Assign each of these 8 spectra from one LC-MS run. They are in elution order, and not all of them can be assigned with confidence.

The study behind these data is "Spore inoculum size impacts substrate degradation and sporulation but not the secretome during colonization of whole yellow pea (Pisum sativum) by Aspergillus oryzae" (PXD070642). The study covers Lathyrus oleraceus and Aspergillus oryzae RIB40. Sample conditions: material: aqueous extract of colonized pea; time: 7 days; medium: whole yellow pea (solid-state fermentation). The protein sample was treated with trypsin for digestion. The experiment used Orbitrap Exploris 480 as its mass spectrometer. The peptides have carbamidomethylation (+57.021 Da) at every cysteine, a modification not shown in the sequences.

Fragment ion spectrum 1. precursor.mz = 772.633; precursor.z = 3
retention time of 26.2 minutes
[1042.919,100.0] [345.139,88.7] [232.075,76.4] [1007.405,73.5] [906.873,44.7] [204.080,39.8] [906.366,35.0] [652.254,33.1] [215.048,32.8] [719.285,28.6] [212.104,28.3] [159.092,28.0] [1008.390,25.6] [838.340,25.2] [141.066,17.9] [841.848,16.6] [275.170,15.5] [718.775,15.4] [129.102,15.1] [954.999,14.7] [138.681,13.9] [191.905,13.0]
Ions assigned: y(2)+ +QK at 275.170 | y(5)+ +GCC at 652.254 | y(6)+ +W at 838.340 | y(14)++ at 841.848 | y(15)++ +E at 906.366 | y(17)++ +SD at 1007.405 | y(18)++ +A at 1042.919 | b(2)+ +AC at 232.075 | y(1)-H2O+ at 129.102 | a(2)+ at 204.080 | W immonium at 159.092 | y(15)++ M+1 at 906.873
Potential peptides: {"ACASDERPTGSEGCWGCCQK": "fairly high"}
Molecular formula: C89H138N30O35S4 | Calculated mass: 2314.8824 Da | Explained intensity: 64% | From protein: AsorizinA (oeiA, A0A0H5BJN0) | Protein's organism: Aspergillus oryzae | Observed mass: 2314.877 Da | Peptide ends: one end was not made by the enzyme

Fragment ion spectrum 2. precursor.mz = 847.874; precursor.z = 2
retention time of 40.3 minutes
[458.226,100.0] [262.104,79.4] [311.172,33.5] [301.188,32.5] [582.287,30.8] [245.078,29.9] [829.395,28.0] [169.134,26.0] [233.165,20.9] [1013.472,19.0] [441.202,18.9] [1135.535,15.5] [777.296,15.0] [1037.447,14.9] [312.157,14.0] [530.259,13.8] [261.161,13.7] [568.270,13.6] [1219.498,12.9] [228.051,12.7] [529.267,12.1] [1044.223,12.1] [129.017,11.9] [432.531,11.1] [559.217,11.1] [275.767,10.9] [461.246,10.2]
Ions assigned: y(2)+ +NE at 262.104 | y(4)+ +PV at 458.226 | y(5)+ +A at 529.267 | b(2)+ +FI at 261.161 | b(4)+ +AE at 461.246 | b(10)+ at 1037.447 | y(2)-NH3+ at 245.078 | y(4)-NH3+ at 441.202 | b(5)-H2O+ at 530.259 | a(2)+ at 233.165 | PVN internal at 311.172
Potential peptides: {"FIAESESSGEEAPVNE": "fairly high"}
Molecular formula: C71H107N17O31 | Calculated mass: 1693.7319 Da | Explained intensity: 56% | From protein: Thioredoxin reductase (AO090009000289, Q2UUJ7) | Protein's organism: Aspergillus oryzae | Observed mass: 1693.733 Da | Peptide ends: one end was not made by the enzyme

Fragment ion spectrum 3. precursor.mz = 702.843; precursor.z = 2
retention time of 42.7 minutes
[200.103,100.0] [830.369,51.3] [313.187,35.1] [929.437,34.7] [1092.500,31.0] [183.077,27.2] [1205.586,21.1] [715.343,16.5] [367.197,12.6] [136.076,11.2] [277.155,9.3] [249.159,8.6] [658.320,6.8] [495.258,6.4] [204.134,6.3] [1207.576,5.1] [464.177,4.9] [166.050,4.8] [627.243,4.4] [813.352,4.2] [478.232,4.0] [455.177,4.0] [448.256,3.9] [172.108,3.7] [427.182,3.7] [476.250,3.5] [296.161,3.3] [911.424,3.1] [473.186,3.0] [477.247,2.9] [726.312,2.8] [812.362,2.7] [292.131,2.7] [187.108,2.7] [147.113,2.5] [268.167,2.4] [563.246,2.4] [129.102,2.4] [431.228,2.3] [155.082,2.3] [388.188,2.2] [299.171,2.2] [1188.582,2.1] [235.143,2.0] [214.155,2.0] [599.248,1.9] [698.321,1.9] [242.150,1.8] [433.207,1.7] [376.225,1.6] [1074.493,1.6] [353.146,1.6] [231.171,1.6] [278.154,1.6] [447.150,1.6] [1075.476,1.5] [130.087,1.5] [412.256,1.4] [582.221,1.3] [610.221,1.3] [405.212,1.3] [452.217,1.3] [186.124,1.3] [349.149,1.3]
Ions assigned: y(1)+ +K at 147.113 | y(2)+ +G at 204.134 | y(3)+ +Y at 367.197 | y(4)+ +Q at 495.258 | y(5)+ +Y at 658.320 | y(6)+ +G at 715.343 | y(7)+ +N(+0.98) at 830.369 | y(8)+ +V at 929.437 | y(9)+ +Y at 1092.500 | y(10)+ +L at 1205.586 | b(2)+ +AQ at 200.103 | b(3)+ +L at 313.187 | b(4)+ +Y at 476.250 | y(1)-H2O+ at 129.102 | y(1)-NH3+ at 130.087 | y(2)-H2O+ at 186.124 | y(2)-NH3+ at 187.108 | y(4)-H2O+ at 477.247 | y(4)-NH3+ at 478.232 | y(6)-NH3+ at 698.321 | y(9)-NH3+ at 1075.476 | b(2)-NH3+ at 183.077 | b(3)-NH3+ at 296.161 | a(2)+ at 172.108 | a(4)+ at 448.256 | QL-CO internal at 214.155 | QL internal at 242.150 | LY-CO internal at 249.159 | LY internal at 277.155 | YQ internal at 292.131 | GYQ internal at 349.149 | LYV internal at 376.225 | QLY internal at 405.212 | N(+0.98)GYQ internal at 464.177 | Y immonium at 136.076
Potential peptides: {"AQLYVN(+0.98)GYQYGK": "high"}
Molecular formula: C65H93N15O20 | Calculated mass: 1403.6721 Da | Explained intensity: 86% | From protein: Beta-galactosidase A (lacA, Q2UCU3) | Protein's organism: Aspergillus oryzae | Observed mass: 1403.671 Da

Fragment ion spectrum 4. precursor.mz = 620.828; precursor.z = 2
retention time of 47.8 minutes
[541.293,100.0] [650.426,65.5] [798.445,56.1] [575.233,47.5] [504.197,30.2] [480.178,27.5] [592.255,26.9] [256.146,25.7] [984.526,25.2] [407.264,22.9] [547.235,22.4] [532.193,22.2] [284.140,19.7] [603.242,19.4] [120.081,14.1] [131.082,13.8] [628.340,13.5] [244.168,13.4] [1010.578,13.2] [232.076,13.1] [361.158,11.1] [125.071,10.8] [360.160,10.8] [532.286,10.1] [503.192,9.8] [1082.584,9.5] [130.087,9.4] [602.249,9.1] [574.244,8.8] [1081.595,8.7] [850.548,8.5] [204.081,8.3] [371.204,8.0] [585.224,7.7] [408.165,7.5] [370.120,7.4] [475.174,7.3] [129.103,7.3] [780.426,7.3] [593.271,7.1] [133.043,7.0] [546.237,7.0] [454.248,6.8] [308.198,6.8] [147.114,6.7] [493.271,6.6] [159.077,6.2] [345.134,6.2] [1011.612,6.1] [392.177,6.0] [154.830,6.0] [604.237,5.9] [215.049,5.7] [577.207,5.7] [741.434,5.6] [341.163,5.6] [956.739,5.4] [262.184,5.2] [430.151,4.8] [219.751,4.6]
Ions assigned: y(1)+ +K at 147.114 | y(3)+ +SH at 371.204 | y(6)+ +GSI at 628.340 | y(7)+ +L at 741.434 | y(8)+ +G at 798.445 | y(9)+ +W at 984.526 | y(10)++ +P at 541.293 | b(2)+ +SA at 159.077 | y(1)-H2O+ at 129.103 | y(1)-NH3+ at 130.087 | y(10)-H2O++ at 532.286 | a(2)+ at 131.082 | PWG internal at 341.163 | PWGL internal at 454.248
Potential peptides: {"SAPWGLGSISHK isolated at M+1": "high"}
Molecular formula: C56H86N16O16 | Calculated mass: 1238.6408 Da | Explained intensity: 31% | From protein: Alkaline protease 1 (alp1, P12547) | Protein's organism: Aspergillus oryzae | Observed mass: 1239.641 Da (M+1 peak)

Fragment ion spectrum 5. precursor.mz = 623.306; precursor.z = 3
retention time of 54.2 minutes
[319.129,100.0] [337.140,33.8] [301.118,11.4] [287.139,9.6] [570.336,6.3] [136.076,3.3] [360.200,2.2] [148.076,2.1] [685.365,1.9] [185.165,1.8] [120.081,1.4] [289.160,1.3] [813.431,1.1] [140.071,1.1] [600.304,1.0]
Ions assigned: y(3)+ +GGR at 289.160 | y(4)+ +A at 360.200 | y(6)+ +PI at 570.336 | y(7)+ +D at 685.365 | y(8)+ +Q at 813.431 | b(6)+ at 600.304 | a(2)+ at 185.165 | F immonium at 120.081 | Y immonium at 136.076
Potential peptides: {"VLDSNAGFSYQDPIAGGR isolated at M+1": "fairly high"}
Molecular formula: C81H123N23O28 | Calculated mass: 1865.8908 Da | Explained intensity: 11% | From protein: DNA, SC005 (AO090005001321, Q2UQB2) | Protein's organism: Aspergillus oryzae | Observed mass: 1866.896 Da (M+1 peak)

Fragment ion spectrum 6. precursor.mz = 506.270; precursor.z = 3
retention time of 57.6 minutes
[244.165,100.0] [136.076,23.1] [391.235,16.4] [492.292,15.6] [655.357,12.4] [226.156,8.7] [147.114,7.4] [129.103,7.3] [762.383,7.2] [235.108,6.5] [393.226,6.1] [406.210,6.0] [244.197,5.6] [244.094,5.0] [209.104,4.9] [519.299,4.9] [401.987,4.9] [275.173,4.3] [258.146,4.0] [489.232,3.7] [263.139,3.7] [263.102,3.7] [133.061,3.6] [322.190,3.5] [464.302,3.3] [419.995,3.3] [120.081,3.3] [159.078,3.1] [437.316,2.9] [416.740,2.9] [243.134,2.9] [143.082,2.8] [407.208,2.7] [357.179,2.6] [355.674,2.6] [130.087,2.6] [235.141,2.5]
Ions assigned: y(1)+ +K at 147.114 | y(2)+ +Q at 275.173 | y(3)+ +M at 406.210 | y(4)+ +L at 519.299 | y(6)+ +DQ at 762.383 | b(2)+ +AH at 209.104 | b(3)+ +L at 322.190 | b(4)+ +A at 393.226 | b(5)+ +V at 492.292 | b(6)+ +Y at 655.357 | y(1)-H2O+ at 129.103 | y(1)-NH3+ at 130.087 | y(2)-NH3+ at 258.146 | a(5)+ at 464.302 | DQL internal at 357.179 | Y immonium at 136.076
Potential peptides: {"AHLAVYVDQLMQK isolated at M+1": "high"}
Molecular formula: C68H110N18O19S | Calculated mass: 1514.7915 Da | Explained intensity: 38% | From protein: Mannitol 2-dehydrogenase (AO090011000230, Q2U100) | Protein's organism: Aspergillus oryzae | Observed mass: 1515.788 Da (M+1 peak)

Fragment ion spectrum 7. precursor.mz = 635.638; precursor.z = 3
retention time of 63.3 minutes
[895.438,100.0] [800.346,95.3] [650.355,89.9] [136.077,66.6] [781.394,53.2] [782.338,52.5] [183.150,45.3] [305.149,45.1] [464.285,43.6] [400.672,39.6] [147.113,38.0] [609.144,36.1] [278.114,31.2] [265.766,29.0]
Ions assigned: y(1)+ +K at 147.113 | y(4)+ +GFI at 464.285 | y(6)+ +GE at 650.355 | y(7)+ +M at 781.394 | y(8)+ +N at 895.438 | b(7)+ at 800.346 | b(7)++ at 400.672 | b(7)-H2O+ at 782.338
Potential peptides: {"M(+15.99)SFHPPSPINMGEGFIK": "fairly high"}
Molecular formula: C86H129N21O24S2 | Calculated mass: 1903.8961 Da | Explained intensity: 67% | From protein: DNA, SC103 (AO090103000073, Q2TYX2) | Protein's organism: Aspergillus oryzae | Observed mass: 1903.892 Da | Peptide ends: one end was not made by the enzyme

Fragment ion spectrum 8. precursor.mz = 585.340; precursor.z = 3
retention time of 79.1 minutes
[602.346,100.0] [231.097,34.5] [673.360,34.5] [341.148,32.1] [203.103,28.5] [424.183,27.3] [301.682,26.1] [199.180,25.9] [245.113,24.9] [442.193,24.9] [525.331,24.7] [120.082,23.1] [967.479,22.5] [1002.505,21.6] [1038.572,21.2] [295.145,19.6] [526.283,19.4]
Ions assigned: y(6)+ at 602.346 | y(6)++ at 301.682 | y(10)+ at 1002.505 | b(6)+ at 525.331 | b(11)+ at 1038.572 | a(2)+ at 199.180
Potential peptides: {"LLIAGGLLDGDIPTVTGK isolated at M+1": "low"}
Observed mass: 1752.998 Da (M+1 peak)